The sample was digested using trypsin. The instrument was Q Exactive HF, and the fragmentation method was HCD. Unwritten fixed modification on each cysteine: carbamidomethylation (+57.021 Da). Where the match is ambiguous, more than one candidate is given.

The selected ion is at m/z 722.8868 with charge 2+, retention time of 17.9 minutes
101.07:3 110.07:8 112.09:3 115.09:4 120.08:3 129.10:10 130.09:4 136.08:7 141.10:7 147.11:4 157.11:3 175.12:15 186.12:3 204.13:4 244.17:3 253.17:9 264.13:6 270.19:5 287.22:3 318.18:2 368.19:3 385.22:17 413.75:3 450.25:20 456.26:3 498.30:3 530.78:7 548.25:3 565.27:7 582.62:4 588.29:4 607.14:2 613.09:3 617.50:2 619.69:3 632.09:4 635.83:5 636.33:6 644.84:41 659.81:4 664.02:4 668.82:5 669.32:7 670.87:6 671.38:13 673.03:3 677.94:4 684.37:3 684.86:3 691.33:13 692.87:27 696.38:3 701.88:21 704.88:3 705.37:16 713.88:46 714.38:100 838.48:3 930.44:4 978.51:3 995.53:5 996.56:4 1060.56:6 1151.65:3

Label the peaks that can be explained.
y1 at 175.12 | y3 at 450.25 | y4 at 565.27 | y8 at 1060.56 | y8^2 at 530.78 | y9^2 at 588.29 | b2 at 270.19 | b3 at 385.22 | b4 at 498.30 | b8 at 995.53 | b10^2 at 635.83 | y1-H2O at 157.11 | y4-NH3 at 548.25 | y7-NH3 at 930.44 | b2-NH3 at 253.17 | b3-NH3 at 368.19 | b8-NH3 at 978.51 | precursor-H2O^2 at 713.88 | precursor-NH3^2 at 714.38 | Q immonium at 101.07 | R-NH3 immonium at 112.09 | F immonium at 120.08 | b10^2 iso1 at 636.33

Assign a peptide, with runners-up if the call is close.
LRDLPERDQFR
Estimated confidence: high

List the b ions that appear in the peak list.
b2, b3, b4, b8 and b10.

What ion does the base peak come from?
m/z 714.38 is due to precursor-NH3^2, that is, the whole peptide after loss of ammonia.

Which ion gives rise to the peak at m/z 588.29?
Assignment for m/z 588.29: y9^2, i.e. the last 9 residues (DLPERDQFR), charge 2+.

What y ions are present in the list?
y1, y3, y4, y8 and y9.